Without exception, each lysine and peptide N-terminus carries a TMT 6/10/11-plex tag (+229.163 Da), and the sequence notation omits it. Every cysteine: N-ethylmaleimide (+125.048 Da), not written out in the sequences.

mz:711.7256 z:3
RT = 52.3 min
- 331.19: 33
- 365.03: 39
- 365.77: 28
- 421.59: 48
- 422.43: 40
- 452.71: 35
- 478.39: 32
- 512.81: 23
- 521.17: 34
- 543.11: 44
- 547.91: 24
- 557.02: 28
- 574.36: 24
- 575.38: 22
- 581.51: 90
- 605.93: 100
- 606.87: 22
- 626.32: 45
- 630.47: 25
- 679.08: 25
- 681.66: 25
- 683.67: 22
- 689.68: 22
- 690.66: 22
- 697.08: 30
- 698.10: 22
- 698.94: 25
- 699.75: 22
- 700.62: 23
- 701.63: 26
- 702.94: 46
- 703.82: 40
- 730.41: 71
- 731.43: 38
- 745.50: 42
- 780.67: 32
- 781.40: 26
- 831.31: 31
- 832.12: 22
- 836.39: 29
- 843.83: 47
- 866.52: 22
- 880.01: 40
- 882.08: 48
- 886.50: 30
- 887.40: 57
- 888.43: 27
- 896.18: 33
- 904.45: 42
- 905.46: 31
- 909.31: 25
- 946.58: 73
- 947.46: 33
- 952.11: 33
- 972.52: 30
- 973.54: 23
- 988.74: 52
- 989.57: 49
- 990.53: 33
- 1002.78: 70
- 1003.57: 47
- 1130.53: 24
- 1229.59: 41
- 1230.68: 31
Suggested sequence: LSSVNLESAVPYPTDRR [90%]
Precursor error: +5.7 ppm | Matched intensity: 25% | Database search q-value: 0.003 | Protein match: Laminin subunit alpha-2 (Lama2, Q60675) | Protein positions: 696-712 | Species: Mus musculus | Measured neutral mass: 2132.155 Da
Identified fragments: y2 331.19, y7 904.45, y10^2 581.51, y16^2 896.18, b5 730.41, b7 972.52, b9 1130.53, b10 1229.59, b12^2 745.50, y7-H2O 886.50, b9-H2O^2 557.02, b5 isotope 731.43, y7 isotope 905.46, b7 isotope 973.54, b10 isotope 1230.68

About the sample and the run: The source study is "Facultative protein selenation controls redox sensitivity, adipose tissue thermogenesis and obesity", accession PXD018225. Taxon: Mus musculus. The digest was prepared with trypsin. Spectra were recorded on LTQ Orbitrap Velos using CID fragmentation. Expect fragment mass errors of up to 0.5 m/z.